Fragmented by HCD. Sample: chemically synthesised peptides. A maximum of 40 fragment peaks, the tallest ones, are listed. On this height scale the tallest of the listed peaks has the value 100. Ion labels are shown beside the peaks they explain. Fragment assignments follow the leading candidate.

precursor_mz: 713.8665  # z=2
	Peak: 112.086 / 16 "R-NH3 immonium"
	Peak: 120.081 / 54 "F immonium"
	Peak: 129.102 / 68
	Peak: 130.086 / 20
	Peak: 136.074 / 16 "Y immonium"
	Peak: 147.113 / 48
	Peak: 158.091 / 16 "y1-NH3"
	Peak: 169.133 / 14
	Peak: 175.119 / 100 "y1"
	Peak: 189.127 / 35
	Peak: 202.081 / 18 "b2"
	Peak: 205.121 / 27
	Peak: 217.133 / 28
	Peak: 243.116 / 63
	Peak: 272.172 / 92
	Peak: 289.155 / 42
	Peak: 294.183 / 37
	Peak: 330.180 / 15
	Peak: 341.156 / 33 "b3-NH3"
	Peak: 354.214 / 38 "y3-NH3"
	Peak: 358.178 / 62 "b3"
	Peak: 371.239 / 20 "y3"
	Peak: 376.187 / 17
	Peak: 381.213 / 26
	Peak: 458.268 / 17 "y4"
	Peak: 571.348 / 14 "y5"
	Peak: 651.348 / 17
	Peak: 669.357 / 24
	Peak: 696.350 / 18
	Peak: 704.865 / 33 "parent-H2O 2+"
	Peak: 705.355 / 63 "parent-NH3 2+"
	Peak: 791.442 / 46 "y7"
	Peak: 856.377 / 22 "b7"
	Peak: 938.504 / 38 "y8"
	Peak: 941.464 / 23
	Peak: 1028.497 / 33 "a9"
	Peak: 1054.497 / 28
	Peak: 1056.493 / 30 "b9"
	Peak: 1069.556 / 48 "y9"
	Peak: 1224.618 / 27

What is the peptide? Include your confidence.
NSRMFGYLSPVR (prob. 99%)

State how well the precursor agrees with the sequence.
Error in ppm: -0.2 (calculated m/z 713.8666).

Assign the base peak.
mz=175.119; ion=y1; description=the last residue (R), charge 1+

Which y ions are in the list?
y1, y3, y4, y5, y7, y8 and y9.

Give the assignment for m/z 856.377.
The peak at m/z 856.377 belongs to b7, i.e. the first 7 residues (NSRMFGY), charge 1+.